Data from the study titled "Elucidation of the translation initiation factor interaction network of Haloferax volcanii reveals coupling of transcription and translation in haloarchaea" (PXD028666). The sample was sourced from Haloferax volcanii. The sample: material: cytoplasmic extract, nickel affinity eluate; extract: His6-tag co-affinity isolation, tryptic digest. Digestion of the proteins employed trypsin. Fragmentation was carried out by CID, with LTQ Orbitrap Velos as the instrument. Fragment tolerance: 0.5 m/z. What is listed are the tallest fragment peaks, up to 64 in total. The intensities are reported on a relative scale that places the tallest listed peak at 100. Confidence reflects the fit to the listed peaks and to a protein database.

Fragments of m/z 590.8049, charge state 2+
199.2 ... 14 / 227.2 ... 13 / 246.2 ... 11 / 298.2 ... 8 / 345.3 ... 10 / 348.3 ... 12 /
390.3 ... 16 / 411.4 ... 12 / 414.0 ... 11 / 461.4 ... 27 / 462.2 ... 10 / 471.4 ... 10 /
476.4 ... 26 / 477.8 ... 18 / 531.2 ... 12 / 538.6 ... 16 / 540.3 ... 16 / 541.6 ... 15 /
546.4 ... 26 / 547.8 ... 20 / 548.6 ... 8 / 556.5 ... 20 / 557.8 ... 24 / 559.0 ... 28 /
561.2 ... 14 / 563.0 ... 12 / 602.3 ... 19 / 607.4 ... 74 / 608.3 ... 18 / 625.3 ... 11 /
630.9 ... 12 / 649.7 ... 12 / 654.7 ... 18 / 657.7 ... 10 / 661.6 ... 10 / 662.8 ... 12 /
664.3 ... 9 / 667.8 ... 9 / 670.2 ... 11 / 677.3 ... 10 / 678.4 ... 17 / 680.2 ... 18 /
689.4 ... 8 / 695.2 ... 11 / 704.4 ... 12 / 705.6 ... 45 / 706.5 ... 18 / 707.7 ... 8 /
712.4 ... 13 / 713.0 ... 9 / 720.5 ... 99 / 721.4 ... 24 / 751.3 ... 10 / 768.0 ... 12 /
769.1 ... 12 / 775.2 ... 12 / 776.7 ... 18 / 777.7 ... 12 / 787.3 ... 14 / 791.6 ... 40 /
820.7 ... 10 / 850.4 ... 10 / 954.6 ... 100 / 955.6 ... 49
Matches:
1) ILYALMDDAR, 99%
Elemental formula: C52H85N13O16S; Theoretical neutral mass: 1179.5958 Da; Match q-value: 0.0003; Precursor neutral mass: 1179.595 Da; Order not fixed by the main ion series: A9-R10
Peak annotations: 246.2 = y2; 476.4 = y4; 607.4 = y5; 720.5 = y6; 791.6 = y7; 954.6 = y8; 227.2 = b2; 390.3 = b3; 461.4 = b4; 705.6 = b6; 556.5 = b5-H2O; 199.2 = a2; 608.3 = y5 13C; 706.5 = b6 13C; 721.4 = y6 13C; 955.6 = y8 13C